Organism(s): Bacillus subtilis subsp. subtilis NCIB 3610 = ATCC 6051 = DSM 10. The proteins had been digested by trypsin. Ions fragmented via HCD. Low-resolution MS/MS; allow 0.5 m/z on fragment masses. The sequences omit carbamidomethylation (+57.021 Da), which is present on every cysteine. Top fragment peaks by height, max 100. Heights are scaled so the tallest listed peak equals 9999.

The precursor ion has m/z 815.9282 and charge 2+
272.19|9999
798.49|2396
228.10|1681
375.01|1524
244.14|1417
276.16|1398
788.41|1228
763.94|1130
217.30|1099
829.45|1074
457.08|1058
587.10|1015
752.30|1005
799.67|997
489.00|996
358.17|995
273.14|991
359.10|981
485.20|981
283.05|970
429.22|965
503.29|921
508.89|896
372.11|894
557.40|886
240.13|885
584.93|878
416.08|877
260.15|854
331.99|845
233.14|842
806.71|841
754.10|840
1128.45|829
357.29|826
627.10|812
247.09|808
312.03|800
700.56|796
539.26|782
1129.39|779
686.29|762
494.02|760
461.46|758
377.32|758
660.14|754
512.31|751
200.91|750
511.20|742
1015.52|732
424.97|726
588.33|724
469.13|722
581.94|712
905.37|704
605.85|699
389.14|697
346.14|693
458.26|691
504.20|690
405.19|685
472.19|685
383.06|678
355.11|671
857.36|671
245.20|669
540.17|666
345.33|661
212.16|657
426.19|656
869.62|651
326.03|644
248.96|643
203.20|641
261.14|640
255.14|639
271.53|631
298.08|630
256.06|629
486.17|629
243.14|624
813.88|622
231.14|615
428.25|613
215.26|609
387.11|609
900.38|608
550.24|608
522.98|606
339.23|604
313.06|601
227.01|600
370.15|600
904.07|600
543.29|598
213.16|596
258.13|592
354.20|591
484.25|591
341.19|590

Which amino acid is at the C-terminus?
Arginine, symbol R.

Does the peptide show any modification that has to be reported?
None.

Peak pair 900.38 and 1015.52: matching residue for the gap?
The gap comes to 115.14. The residue that fits is aspartate (D), residue mass 115.03.

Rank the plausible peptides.
QVFQIDAEIVTDPR (near certain, 99%)

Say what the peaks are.
228.10  b2
255.14  y2-NH3
272.19  y2
358.17  b3-NH3
370.15  y3-NH3
387.11  y3
485.20  b4-H2O
503.29  b4
829.45  y7
900.38  y8
1015.52  y9
1128.45  y10

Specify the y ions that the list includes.
y2, y3, y7, y8, y9 and y10.

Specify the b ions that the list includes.
b2 and b4.

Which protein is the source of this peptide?
Iron(3+)-hydroxamate import ATP-binding protein FhuC (fhuC, P49938), residues 235 to 248.

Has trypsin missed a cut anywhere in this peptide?
No, none.